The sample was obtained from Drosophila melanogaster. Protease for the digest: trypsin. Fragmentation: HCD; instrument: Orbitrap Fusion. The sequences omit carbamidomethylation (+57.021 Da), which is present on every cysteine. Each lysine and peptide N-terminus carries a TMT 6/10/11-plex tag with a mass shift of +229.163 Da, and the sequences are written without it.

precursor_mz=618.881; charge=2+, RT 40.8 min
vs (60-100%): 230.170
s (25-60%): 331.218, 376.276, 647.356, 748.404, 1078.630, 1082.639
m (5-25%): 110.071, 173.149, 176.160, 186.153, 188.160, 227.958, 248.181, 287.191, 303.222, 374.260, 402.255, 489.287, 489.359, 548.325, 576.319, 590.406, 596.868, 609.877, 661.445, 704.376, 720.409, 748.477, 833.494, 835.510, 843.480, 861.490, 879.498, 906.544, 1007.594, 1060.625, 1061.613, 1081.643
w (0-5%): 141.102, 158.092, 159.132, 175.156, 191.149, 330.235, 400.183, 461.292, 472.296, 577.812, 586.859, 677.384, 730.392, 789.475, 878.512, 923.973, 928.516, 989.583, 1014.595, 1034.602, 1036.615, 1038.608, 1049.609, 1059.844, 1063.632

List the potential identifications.
TASSATLK
Estimated probability: 99%

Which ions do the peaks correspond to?
230.17 is tag ion; 303.22 is a1; 331.22 is b1; 374.26 is a2; 376.28 is y1; 402.26 is b2; 461.29 is a3; 489.29 is b3; 489.36 is y2; 548.33 is a4; 576.32 is b4; 590.41 is y3; 609.88 is precursor-H2O++; 647.36 is b5; 661.45 is y4; 720.41 is a6; 730.39 is b6-H2O; 748.40 is b6; 748.48 is y5; 833.49 is a7; 835.51 is y6; 843.48 is b7-H2O; 861.49 is b7; 906.54 is y7